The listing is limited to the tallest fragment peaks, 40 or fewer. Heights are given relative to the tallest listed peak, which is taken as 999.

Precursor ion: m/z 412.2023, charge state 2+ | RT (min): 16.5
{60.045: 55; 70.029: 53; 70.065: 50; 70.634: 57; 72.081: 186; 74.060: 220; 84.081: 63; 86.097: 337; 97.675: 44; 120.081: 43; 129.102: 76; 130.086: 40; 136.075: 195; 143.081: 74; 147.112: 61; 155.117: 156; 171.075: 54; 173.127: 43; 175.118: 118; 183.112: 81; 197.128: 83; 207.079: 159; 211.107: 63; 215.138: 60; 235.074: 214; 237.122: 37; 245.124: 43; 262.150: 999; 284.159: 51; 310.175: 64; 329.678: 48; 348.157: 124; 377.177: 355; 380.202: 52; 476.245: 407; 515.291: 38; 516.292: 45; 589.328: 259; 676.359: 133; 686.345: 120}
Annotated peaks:
175.118 → y1 +R
262.150 → y2 +S
377.177 → y3 +N(deam)
476.245 → y4 +V
589.328 → y5 +L
676.359 → y6 +S
235.074 → b2 +M(ox)S
348.157 → b3 +L
245.124 → y2-NH3
329.678 → y6-H2O 2+
171.075 → b2-CH4SO
284.159 → b3-CH4SO
207.079 → a2
380.202 → p-CH4SO 2+
60.045 → imm(S)
72.081 → imm(V)
86.097 → imm(L/I)
Putative peptide: M(ox)SLVN(deam)SR (confidence 99%)
Mods: oxidation on M1 and deamidation on N5
Chemical formula: C32H58N10O13S
Precursor error: -0.6 ppm
Cleavages seen: 6 of 6
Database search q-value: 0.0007
Measured neutral mass: 822.390 Da

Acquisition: The analysed material came from Homo sapiens. Experimental condition: material: dental calculus (archaeological). Digested with trypsin. Peptides were fragmented with HCD and the spectra were recorded on Q Exactive Plus.